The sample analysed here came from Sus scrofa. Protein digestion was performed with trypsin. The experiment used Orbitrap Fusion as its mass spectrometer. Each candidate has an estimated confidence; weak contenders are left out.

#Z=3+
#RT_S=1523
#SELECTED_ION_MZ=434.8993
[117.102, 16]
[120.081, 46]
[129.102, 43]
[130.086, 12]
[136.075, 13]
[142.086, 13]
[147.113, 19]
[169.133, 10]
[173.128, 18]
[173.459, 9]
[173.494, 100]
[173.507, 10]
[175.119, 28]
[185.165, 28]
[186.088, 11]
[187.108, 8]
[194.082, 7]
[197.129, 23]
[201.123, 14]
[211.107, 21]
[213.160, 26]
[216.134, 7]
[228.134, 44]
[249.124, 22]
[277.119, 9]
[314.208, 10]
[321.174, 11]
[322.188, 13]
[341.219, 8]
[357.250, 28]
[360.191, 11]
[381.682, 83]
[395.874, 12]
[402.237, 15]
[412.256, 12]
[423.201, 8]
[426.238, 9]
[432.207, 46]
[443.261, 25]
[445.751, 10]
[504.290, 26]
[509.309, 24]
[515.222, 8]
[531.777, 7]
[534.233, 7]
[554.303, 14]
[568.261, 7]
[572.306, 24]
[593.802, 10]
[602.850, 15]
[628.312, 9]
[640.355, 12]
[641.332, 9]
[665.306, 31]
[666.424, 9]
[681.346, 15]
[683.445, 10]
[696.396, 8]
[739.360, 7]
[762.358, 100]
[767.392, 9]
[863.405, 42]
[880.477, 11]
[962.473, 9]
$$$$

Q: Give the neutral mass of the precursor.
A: Neutral mass = 3 × (m/z − 1.00728) = 1301.676 Da.

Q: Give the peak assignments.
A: y7+ at 762.358; y7++ at 381.682; y8++ at 432.207; b2+ at 228.134; y8+ at 863.405; y6+ at 665.306; y1+ at 175.119; y5+ at 504.290; b2-NH3+ at 211.107; y11-NH3++ at 593.802; int. LVT at 314.208; y9+ at 962.473; b3+ at 341.219; y8-H2O++ at 423.201

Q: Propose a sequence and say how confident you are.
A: VQLVTPC(+58.01)GSGKR
Estimated confidence: firm
Could also be: none close